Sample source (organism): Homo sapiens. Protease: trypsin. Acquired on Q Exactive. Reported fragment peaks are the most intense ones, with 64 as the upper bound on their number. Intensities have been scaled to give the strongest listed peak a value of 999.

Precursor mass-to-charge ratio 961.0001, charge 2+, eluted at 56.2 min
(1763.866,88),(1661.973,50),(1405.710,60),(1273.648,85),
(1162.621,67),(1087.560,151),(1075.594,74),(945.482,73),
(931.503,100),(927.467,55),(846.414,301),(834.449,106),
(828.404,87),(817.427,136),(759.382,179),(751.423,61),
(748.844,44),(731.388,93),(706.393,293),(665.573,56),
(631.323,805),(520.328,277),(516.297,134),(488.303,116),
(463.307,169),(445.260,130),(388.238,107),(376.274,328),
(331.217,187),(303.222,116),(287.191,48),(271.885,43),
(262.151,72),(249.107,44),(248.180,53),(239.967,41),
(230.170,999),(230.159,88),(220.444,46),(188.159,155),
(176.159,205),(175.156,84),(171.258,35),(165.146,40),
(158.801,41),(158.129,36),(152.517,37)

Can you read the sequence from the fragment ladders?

The precursor's neutral mass is 1919.986 Da, given m/z 961.0001 and charge 2+.

y ions: C-terminus first, starting mass water plus a proton (19.018):
y1 376.274: +357.256 = K(+229.16)
y2 463.307: +87.033 = S
y3 520.328: +57.021 = G
y ion 706.393: +186.065 = possibly W, or A + D, or E + G (order not shown)
y ion 834.449: +128.056 = Q
y ion 1075.594: +241.145 = possibly L/I + Q (order not shown)
y ion 1162.621: +87.027 = S
y ion 1405.710: +243.089 = possibly D + Q, or E + N, or G + W (order not shown)
Between the last y ion and the whole peptide (MH+): 515.28 = an unresolved gap

b-ion ladder, read starting at the N-terminus, from a single proton (1.007):
b1 331.217: +330.210 = T with the terminal +229.16
b2 388.238: +57.021 = G
b3 445.260: +57.022 = G
b4 516.297: +71.037 = A
b5 631.323: +115.026 = D
b6 759.382: +128.059 = Q
b7 846.414: +87.032 = S
b9 1087.560: +241.146 = possibly L/I + Q (order not shown)

These steps get as far as [TMT6plex]-TGGADQS<241.146>Q<186.065>GSK[TMT6plex], leaving the gaps open.

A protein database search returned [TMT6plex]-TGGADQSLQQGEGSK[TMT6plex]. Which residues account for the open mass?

241.146 Da is LQ, whose residues add up to 241.143.
186.065 Da is GE, whose residues add up to 186.064.
Calculated mass 1919.995 Da; observed 1919.986 Da.

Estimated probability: 90%
Marked peaks:
- 230.170: intact tag
- 303.222: a1
- 331.217: b1
- 376.274: y1
- 388.238: b2
- 445.260: b3
- 463.307: y2
- 488.303: a4
- 516.297: b4
- 520.328: y3
- 631.323: b5
- 706.393: y5
- 731.388: a6
- 759.382: b6
- 817.427: y6-NH3
- 828.404: b7-H2O
- 834.449: y6
- 846.414: b7
- 945.482: y7-NH3
- 1075.594: y8
- 1087.560: b9
- 1162.621: y9
- 1273.648: y10-NH3
- 1405.710: y11